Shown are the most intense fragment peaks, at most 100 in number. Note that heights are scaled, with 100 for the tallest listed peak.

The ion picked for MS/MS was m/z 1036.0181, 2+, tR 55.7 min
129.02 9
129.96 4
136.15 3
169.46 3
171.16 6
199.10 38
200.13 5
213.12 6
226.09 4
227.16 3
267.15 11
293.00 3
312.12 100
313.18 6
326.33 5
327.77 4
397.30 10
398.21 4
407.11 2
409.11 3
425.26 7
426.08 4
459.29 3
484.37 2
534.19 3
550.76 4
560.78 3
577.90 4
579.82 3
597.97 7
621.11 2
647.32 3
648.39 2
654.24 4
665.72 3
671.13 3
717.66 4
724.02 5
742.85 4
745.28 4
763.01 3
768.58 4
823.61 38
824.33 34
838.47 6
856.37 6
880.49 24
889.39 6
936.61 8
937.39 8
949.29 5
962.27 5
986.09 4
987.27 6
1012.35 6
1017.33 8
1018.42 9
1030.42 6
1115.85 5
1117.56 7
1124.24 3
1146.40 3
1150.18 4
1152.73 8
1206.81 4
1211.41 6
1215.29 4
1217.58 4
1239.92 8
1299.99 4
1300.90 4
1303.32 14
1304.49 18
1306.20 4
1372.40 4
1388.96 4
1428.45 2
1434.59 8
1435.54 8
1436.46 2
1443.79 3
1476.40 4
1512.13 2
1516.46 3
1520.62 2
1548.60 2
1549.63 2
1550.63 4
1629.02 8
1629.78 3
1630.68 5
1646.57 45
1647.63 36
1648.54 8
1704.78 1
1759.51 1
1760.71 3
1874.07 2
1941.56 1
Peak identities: 129.02 is y1-H2O; 171.16 is a2; 199.10 is b2; 312.12 is b3; 397.30 is a4; 425.26 is b4; 534.19 is y4; 823.61 is y14 2+; 880.49 is y15 2+; 936.61 is y16 2+; 949.29 is y8; 1434.59 is y12; 1435.54 is y12 isotope; 1520.62 is b14-NH3; 1549.63 is y13; 1646.57 is y14; 1647.63 is y14 isotope
Candidate: VVLIPDMPKEENATEEEK - 0.99
Mods: none
Chemical formula: C89H147N21O33S
Error: +1.2 ppm
Explained intensity: 46%
Bond coverage: 7 of 17
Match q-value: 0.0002
Precursor neutral mass: 2070.022 Da

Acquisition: In terms of species, the sample is from Xenopus laevis. Sample details: material: egg extract; extract: biotinylated H3.3 N-terminal tail peptide pull-down, streptavidin beads. Cleaved with trypsin. MS/MS on Orbitrap Fusion, fragmentation by HCD. Low-resolution MS/MS; allow 0.5 m/z on fragment masses.